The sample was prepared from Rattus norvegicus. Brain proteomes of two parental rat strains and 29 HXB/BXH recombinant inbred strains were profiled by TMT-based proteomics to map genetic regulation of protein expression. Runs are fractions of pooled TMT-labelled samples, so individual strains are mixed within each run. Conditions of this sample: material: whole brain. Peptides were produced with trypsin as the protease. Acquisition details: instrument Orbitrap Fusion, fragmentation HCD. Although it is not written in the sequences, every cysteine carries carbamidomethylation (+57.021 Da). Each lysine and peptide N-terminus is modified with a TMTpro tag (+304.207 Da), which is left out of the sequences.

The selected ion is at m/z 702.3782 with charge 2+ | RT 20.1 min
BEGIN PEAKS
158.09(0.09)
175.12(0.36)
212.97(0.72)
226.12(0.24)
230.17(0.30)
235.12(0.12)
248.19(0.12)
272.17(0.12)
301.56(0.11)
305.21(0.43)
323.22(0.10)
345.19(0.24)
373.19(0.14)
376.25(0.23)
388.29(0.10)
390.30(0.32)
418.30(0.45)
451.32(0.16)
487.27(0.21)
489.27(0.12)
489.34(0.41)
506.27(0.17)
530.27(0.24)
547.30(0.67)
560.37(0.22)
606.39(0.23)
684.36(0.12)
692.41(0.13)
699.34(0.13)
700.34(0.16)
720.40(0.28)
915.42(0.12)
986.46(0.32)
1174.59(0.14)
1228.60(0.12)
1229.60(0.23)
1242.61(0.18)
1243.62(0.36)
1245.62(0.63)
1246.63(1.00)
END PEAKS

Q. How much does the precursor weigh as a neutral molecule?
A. 1402.742 Da, the result of (m/z minus 1.00728) times 2.

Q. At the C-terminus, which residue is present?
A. Arginine, written R.

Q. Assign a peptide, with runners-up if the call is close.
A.
#1 LAACHPGAFR (confidence 99%)

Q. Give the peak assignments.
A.
y1: 175.12
y5: 547.30
y6: 684.36
y8: 915.42
y9: 986.46
b1: 418.30
b2: 489.34
b3: 560.37
b4: 720.40
b7++: 506.27
y1-NH3: 158.09
y5-NH3: 530.27
a1: 390.30
a4: 692.41
internal-PGA: 226.12
internal-PGAF: 373.19
whole tag: 305.21

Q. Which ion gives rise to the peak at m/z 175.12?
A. m/z 175.12 = y1; the last residue (R), charge 1+.

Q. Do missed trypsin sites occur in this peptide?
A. Zero.

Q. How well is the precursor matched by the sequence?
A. Referenced to the computed m/z of 702.3805, the error is -3.3 ppm.

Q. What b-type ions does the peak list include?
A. b1, b2, b3, b4 and b7.